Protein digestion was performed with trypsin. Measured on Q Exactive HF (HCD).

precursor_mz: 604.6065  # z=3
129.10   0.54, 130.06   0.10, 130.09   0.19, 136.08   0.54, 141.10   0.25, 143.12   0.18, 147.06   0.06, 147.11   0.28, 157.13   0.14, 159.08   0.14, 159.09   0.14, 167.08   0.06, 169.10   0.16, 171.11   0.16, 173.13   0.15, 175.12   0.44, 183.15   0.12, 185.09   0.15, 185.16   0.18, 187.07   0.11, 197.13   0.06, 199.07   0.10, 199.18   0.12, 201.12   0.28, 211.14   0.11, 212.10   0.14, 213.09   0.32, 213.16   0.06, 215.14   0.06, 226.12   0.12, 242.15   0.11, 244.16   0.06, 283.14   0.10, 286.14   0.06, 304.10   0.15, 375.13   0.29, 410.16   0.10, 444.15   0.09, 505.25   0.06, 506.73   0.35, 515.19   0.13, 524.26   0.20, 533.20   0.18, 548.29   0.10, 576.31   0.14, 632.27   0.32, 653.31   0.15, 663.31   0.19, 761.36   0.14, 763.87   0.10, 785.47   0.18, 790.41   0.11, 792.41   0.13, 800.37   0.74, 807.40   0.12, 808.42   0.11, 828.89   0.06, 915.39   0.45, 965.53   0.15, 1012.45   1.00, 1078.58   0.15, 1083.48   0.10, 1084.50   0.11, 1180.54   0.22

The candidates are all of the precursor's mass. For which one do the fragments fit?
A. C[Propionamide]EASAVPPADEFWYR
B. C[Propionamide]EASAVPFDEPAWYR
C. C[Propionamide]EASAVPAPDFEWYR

C, peptide C[Propionamide]EASAVPAPDFEWYR.

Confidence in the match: 99%
What each peak is: 136.08 = Y immonium; 141.10 = PA-CO internal; 143.12 = AV-CO internal; 147.06 = a1+; 159.08 = AS internal; 159.09 = W immonium; 169.10 = PA internal; 171.11 = AV internal; 175.12 = y1+; 185.09 = PD-CO internal; 197.13 = VP internal; 213.09 = PD internal; 304.10 = b2+; 375.13 = b3+; 444.15 = b4-H2O+; 506.73 = y7++; 515.19 = b5-H2O+; 524.26 = y3+; 533.20 = b5+; 632.27 = b6+; 653.31 = y4+; 800.37 = b8+; 915.39 = y6+; 1012.45 = b10+; 1083.48 = y8+; 1180.54 = y9+